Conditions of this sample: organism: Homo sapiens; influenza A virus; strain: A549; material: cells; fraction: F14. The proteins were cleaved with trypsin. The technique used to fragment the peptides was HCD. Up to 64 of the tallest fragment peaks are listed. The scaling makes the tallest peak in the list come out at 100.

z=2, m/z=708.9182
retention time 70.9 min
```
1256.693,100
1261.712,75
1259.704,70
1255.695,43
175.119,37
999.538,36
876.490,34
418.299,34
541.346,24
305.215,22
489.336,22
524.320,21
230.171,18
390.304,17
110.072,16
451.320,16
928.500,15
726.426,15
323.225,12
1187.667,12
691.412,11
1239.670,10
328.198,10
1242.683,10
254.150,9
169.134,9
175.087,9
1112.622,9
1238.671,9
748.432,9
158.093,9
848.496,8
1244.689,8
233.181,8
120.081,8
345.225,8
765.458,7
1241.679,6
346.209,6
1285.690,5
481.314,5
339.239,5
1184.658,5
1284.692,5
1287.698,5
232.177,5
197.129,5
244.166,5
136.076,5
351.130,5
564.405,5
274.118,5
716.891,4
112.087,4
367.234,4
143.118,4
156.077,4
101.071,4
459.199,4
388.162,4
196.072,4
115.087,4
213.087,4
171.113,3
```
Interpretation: [TMTpro]-LAW[Oxidation]GQPVGLR - highly likely
Modified residues: a TMTpro tag on the N-terminus and oxidation on W3; Molecular formula: C59[13C]7H106N16[15N]2O16; Calculated mass: 1415.8210 Da; Backbone bonds with an ion: 7 of 9; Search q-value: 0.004; Precursor neutral mass: 1415.822 Da; Residues the ladder does not order: P6-V7, G8-L9
Fragment assignments: 101.071 is Q immonium, 112.087 is R-NH3 immonium, 158.093 is y1-NH3+, 175.119 is y1+, 254.150 is internal PVG, 305.215 is intact tag, 328.198 is y3-NH3+, 345.225 is y3+, 367.234 is internal PVGL, 388.162 is internal W[Oxidation]GQ, 390.304 is a1+, 418.299 is b1+, 459.199 is internal AW[Oxidation]GQ, 489.336 is b2+, 524.320 is y5-NH3+, 541.346 is y5+, 691.412 is b3+, 726.426 is y7+, 748.432 is b4+, 848.496 is a5+, 876.490 is b5+, 928.500 is y8+, 999.538 is y9+